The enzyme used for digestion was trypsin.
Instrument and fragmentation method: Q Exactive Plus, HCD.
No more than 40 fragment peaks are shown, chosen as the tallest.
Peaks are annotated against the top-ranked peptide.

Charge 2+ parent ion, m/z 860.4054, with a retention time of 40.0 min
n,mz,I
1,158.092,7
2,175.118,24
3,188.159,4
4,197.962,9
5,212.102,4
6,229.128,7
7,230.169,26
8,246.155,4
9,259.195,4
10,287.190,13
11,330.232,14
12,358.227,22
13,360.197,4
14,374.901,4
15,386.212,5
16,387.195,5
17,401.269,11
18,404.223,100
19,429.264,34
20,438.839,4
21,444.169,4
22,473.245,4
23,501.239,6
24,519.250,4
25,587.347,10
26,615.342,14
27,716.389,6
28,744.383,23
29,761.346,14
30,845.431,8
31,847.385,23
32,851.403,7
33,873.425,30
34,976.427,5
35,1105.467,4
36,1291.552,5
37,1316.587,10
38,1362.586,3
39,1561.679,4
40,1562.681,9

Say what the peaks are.
y1-NH3: 158.092
y1: 175.118
y2-NH3: 229.128
tag ion: 230.169
y2: 246.155
a1: 259.195
b1: 287.190
a2: 330.232
b2: 358.227
y4-H2O: 386.212
y4-NH3: 387.195
a3: 401.269
y4: 404.223
b3: 429.264
int(PSSGN(deam)): 444.169
y5-H2O: 501.239
y5: 519.250
a4: 587.347
b4: 615.342
a5: 716.389
b5: 744.383
a6: 845.431
y9: 847.385
prec-H2O^2: 851.403
b6: 873.425
y10: 976.427
y11: 1105.467
y12: 1291.552
b11: 1316.587
y13: 1362.586

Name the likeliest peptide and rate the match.
#1 (tmt)-GAAWEEPSSGN(deam)GTAR - 99%

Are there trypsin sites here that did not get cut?
The peptide contains none.

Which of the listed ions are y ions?
y1, y2, y4, y5, y9, y10, y11, y12 and y13.

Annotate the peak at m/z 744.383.
That peak, m/z 744.383, is b5: the first 5 residues (GAAWE), charge 1+.